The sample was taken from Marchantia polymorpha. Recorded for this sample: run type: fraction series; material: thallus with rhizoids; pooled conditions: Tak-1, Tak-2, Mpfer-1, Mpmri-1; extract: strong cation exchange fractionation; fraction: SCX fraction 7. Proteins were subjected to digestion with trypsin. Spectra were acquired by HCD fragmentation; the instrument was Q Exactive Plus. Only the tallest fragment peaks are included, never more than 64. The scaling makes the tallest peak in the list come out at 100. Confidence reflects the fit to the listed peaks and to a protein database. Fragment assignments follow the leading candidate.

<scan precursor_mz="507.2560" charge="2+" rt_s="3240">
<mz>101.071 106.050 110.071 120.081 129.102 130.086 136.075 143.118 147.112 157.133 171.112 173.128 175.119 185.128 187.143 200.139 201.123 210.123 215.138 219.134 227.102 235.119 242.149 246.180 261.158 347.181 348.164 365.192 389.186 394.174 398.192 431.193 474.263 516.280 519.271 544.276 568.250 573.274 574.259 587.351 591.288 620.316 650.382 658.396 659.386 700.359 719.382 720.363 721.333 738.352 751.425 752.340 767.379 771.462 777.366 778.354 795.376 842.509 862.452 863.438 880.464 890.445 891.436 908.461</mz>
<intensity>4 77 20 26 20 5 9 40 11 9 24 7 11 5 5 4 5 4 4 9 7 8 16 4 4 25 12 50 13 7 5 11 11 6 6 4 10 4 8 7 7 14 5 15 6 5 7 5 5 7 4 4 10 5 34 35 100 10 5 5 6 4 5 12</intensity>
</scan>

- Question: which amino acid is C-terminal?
  Serine, i.e. S.

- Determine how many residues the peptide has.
  Peptide length = 9 residues.

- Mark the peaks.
  * 101.071 = a1
* 106.050 = y1
* 110.071 = imm(H)
* 120.081 = imm(F)
* 143.118 = int(GI-CO)
* 171.112 = int(GI)
* 200.139 = a2
* 201.123 = y2-H2O
* 210.123 = b2-H2O
* 219.134 = y2
* 227.102 = int(PE)
* 235.119 = int(HP)
* 347.181 = b3-H2O
* 348.164 = b3-NH3
* 365.192 = b3
* 389.186 = b7-H2O++
* 398.192 = b7++
* 431.193 = int(PEFG)
* 544.276 = int(PEFGI)
* 573.274 = b5-H2O
* 574.259 = b5-NH3
* 591.288 = b5
* 721.333 = b6-NH3
* 738.352 = b6
* 767.379 = a7
* 777.366 = b7-H2O
* 778.354 = b7-NH3
* 795.376 = b7
* 880.464 = a8
* 890.445 = b8-H2O
* 891.436 = b8-NH3
* 908.461 = b8

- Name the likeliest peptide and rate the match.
  QVHPEFGIS
Estimated probability: 0.99